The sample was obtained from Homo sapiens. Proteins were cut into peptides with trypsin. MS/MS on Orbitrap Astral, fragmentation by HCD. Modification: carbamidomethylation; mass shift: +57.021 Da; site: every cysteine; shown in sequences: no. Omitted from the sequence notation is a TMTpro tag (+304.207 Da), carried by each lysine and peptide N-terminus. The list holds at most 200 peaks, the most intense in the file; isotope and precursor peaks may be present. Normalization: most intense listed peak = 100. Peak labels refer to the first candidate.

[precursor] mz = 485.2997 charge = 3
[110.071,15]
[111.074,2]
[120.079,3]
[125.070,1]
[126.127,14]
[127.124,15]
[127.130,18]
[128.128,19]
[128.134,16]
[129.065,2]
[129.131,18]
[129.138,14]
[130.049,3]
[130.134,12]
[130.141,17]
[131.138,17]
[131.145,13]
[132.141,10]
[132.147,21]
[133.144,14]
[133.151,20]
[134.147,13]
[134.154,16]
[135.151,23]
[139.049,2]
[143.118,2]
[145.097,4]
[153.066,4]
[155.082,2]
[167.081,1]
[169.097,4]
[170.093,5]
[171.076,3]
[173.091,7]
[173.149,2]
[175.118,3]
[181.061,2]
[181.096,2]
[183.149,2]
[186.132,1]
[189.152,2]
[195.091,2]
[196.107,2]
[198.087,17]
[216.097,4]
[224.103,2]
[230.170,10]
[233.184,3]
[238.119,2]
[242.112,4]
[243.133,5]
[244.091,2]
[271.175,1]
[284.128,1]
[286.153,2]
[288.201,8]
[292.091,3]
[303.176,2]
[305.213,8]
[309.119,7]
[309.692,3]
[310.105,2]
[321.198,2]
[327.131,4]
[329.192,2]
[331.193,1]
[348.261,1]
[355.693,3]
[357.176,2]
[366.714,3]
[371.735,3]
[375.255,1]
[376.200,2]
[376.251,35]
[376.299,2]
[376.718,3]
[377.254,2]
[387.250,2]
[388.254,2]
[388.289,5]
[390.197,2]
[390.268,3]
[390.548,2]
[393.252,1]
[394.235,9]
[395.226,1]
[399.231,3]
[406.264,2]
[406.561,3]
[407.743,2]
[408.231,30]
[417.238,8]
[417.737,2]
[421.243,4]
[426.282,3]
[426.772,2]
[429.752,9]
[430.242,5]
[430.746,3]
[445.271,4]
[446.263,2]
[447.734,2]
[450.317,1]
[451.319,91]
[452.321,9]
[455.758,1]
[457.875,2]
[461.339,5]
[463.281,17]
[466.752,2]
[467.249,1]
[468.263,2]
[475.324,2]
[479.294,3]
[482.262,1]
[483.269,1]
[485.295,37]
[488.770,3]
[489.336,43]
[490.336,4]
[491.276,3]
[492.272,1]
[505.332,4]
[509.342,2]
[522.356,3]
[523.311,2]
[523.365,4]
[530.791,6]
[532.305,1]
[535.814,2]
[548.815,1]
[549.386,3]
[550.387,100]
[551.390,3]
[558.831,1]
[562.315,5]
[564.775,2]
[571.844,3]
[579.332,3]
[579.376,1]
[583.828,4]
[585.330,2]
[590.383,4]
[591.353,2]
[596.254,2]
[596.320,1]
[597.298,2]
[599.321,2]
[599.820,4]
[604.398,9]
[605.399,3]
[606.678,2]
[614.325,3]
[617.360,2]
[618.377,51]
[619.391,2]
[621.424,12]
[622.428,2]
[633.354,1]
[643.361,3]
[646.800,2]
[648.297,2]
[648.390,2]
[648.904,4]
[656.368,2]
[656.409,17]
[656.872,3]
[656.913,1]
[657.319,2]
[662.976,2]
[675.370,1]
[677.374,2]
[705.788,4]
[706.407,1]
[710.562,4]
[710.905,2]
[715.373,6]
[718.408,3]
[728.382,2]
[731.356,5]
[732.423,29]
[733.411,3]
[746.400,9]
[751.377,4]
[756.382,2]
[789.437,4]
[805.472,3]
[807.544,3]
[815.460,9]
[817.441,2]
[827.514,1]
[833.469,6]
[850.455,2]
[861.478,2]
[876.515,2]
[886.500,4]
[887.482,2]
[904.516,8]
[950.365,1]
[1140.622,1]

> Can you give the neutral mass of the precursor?
Mass (neutral) 1452.877 Da, computed as (m/z − 1.00728) × 3.

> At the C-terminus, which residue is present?
Lysine (K).

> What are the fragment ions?
451.319 y1 +K; 550.387 y2 +V; 621.424 y3 +A; 376.251 b1 +A; 489.336 b2 +L; 618.377 b3 +E; 732.423 b4 +N; 833.469 b5 +T; 604.398 y3-NH3; 815.460 b5-H2O; 886.500 b6-H2O; 887.482 b6-NH3; 461.339 a2; 590.383 a3; 805.472 a5; 479.294 prec-H2O+++; 145.097 int(TA-CO); 155.082 int(TA-H2O); 173.091 int(TA); 198.087 int(NT-H2O); 216.097 int(NT); 243.133 int(LE); 244.091 int(EN); 357.176 int(LEN); 305.213 whole tag; 126.127 tag reporter; 127.124 tag reporter; 127.130 tag reporter; 128.128 tag reporter; 128.134 tag reporter; 129.131 tag reporter; 129.138 tag reporter; 130.134 tag reporter; 130.141 tag reporter; 131.138 tag reporter; 131.145 tag reporter; 132.141 tag reporter; 132.147 tag reporter; 133.144 tag reporter; 133.151 tag reporter; 134.147 tag reporter; 134.154 tag reporter; 135.151 tag reporter; 377.254 b1 M+1; 452.321 y1 M+1; 490.336 b2 M+1; 551.390 y2 M+1; 605.399 y3-NH3 M+1; 622.428 y3 M+1

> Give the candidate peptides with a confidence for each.
ALENTAVK 99%

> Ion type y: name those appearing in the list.
y1, y2 and y3.

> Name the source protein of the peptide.
Tripeptidyl-peptidase 2 (TPP2, P29144), residues 481 to 488.

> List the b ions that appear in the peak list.
b1, b2, b3, b4 and b5.

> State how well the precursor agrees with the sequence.
The calculated value is m/z 485.3005, and the resulting error is -1.7 ppm.